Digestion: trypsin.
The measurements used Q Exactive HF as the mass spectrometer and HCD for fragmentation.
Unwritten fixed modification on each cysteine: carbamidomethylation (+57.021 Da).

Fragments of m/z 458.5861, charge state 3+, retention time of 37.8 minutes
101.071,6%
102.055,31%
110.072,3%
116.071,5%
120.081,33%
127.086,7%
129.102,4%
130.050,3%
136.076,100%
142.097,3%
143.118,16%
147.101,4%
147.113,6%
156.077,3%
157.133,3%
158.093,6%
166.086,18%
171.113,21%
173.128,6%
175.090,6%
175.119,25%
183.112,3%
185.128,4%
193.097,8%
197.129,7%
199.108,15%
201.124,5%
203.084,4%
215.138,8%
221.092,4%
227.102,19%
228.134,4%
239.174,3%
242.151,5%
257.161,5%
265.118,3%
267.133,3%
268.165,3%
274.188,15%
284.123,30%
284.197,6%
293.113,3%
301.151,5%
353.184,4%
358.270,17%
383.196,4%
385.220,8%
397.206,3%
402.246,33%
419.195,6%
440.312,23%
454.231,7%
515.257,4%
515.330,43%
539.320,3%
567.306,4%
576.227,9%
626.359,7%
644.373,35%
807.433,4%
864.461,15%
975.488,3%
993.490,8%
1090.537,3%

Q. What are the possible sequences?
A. VAIPEGYEIQVR
Estimated confidence: near certain, 99%
Could also be: none found

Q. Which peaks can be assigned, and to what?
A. 101.071 -> immonium Q | 102.055 -> immonium E | 136.076 -> immonium Y | 143.118 -> a2 | 157.133 -> int. AI-CO | 158.093 -> y1-NH3 | 171.113 -> b2 | 175.119 -> y1 | 185.128 -> int. AI | 193.097 -> int. GY-CO | 199.108 -> int. PE-CO | 221.092 -> int. GY | 227.102 -> int. PE | 228.134 -> int. QV | 242.151 -> int. IQ | 257.161 -> y2-NH3 | 265.118 -> int. YE-CO | 274.188 -> y2 | 284.123 -> int. PEG | 284.197 -> b3 | 293.113 -> int. YE | 385.220 -> y3-NH3 | 397.206 -> int. IPEG | 402.246 -> y3 | 515.330 -> y4 | 576.227 -> int. PEGYE | 626.359 -> y5-H2O | 644.373 -> y5 | 807.433 -> y6 | 864.461 -> y7 | 975.488 -> y8-H2O | 993.490 -> y8

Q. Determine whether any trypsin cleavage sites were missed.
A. Missed sites: 0.

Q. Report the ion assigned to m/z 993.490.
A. The peak at m/z 993.490 is assigned to y8, which represents the last 8 residues (EGYEIQVR), charge 1+.